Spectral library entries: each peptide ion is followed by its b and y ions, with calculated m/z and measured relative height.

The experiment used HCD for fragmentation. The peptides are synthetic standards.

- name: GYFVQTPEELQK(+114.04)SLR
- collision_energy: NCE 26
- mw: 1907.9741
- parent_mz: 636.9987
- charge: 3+
175.1190/6 y1
221.0921/26 b2
288.2030/4 y2
368.1605/62 b3
373.2194/3 y5++
375.2350/8 y3
429.7614/6 y6++
467.2289/16 b4
558.8040/2 y8++
595.2875/4 b5
607.3304/100 y9++
617.3729/14 y4
657.8542/96 y10++
696.3351/6 b6
721.8835/64 y11++
745.4315/14 y5
771.4177/62 y12++
844.9520/56 y13++
858.5156/8 y6
987.5582/6 y7
1051.4731/2 b9
1116.6007/2 y8
1213.6536/42 y9
1314.7012/8 y10

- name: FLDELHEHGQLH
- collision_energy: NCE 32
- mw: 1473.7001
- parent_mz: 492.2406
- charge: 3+
156.0768/100 y1
261.1598/12 b2
269.1608/14 y2
296.1535/3 y5++
429.2043/27 y7++
442.7111/3 b7++
454.2408/16 y4
485.7463/19 y8++
550.2676/9 y9++
591.2997/18 y5
607.7811/68 y10++
664.3231/26 y11++
720.3423/13 y6
857.4012/10 y7

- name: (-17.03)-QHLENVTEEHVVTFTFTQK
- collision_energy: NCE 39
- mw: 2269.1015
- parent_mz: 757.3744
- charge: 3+
147.1128/12 y1
249.0982/100 b2
275.1714/6 y2
362.1823/27 b3
376.2191/11 y3
486.2635/2 y8++
491.2249/13 b4
523.2875/6 y4
600.7676/9 b10++
605.2678/17 b5
624.3351/4 y5
650.3018/1 b11++
704.3362/13 b6
750.3599/2 b13++
771.4036/4 y6
872.4512/7 y7
934.4265/3 b8
971.5197/6 y8
1063.4691/4 b9
1070.5880/2 y9
1200.5280/2 b10

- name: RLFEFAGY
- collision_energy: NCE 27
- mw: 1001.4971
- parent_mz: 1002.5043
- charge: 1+
182.0812/4 y1
270.1924/12 b2
417.2609/12 b3
546.3035/100 b4
693.3719/23 b5
764.4090/24 b6
821.4304/44 b7

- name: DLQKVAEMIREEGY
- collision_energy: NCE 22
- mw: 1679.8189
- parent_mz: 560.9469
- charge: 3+
182.0812/38 y1
229.1183/17 b2
239.1026/34 y2
328.1923/3 b6++
357.1768/4 b3
368.1452/2 y3
383.6901/6 y6++
392.7136/10 b7++
449.2104/12 y7++
458.2339/7 b8++
485.2718/2 b4
497.1878/2 y4
513.7317/3 y8++
514.7759/2 b9++
584.3402/6 b5
592.8264/11 b10++
653.2889/27 y5
655.3774/7 b6
657.3477/9 b11++
662.8319/13 y11++
721.8690/65 b12++
726.8612/54 y12++
750.3798/100 b13++
766.3730/25 y6
784.4199/23 b7
897.4135/13 y7
915.4604/15 b8
1026.4561/4 y8

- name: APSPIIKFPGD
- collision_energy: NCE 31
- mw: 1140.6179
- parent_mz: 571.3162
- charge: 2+
134.0448/3 y1
169.0972/40 b2
256.1292/42 b3
288.1190/39 y3
353.1819/2 b4
395.2289/7 y7++
435.1874/16 y4
443.7553/100 y8++
466.2660/4 b5
476.2867/2 b9++
487.2713/18 y9++
504.7975/2 b10++
535.7977/21 y10++
563.2824/24 y5
579.3501/3 b6
676.3665/42 y6
707.4450/2 b7
789.4505/13 y7
854.5134/6 b8
886.5033/40 y8
973.5353/22 y9

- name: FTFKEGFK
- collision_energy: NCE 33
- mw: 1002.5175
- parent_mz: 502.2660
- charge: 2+
147.1128/37 y1
249.1234/27 b2
294.1812/26 y2
304.6738/1 y5++
351.2027/27 y3
378.2080/19 y6++
428.7318/36 y7++
480.2453/39 y4
608.3402/49 y5
653.3293/3 b5
710.3508/10 b6
755.4086/100 y6
856.4564/53 y7

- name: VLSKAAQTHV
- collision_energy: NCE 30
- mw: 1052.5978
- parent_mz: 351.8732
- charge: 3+
118.0863/4 y1
213.1598/8 b2
255.1452/54 y2
356.1928/30 y3
377.7140/32 y7++
421.2299/45 y8++
468.7667/4 b9++
477.7720/19 y9++
484.2514/9 y4
555.2885/40 y5
626.3256/100 y6
754.4206/14 y7
841.4526/12 y8